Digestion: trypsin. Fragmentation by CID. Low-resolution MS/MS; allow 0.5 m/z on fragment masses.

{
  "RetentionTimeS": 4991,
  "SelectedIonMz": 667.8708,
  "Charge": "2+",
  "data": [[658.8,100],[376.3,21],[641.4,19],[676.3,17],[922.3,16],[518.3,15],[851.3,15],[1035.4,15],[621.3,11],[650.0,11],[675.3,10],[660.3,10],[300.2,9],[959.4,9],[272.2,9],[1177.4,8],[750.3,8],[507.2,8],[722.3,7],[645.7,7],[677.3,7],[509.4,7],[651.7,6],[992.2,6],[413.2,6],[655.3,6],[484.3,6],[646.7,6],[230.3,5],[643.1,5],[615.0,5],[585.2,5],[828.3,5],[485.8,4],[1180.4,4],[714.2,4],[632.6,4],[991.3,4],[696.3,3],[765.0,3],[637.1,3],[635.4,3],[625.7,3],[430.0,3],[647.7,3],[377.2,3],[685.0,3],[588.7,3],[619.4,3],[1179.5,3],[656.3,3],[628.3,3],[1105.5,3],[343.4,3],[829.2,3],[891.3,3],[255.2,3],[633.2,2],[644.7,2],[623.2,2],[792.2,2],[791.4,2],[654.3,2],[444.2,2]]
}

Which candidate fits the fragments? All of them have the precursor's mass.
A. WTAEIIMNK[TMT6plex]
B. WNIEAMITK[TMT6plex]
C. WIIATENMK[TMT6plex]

C; WIIATENMK[TMT6plex]. How many b and y ions match? 4 for A, 3 for B and 15 for C.

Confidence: firm
Peak labels: a2 (272.2); b2 (300.2); y1 (376.3); y1 13C (377.2); b3 (413.2); b4 (484.3); y2 (507.2); y7^2+ (518.3); b5 (585.2); y3 (621.3); precursor-H2O^2+ (658.8); b6-H2O (696.3); b6 (714.2); y4 (750.3); b7 (828.3); b7 13C (829.2); y5 (851.3); y6 (922.3); b8 (959.4); y7 (1035.4)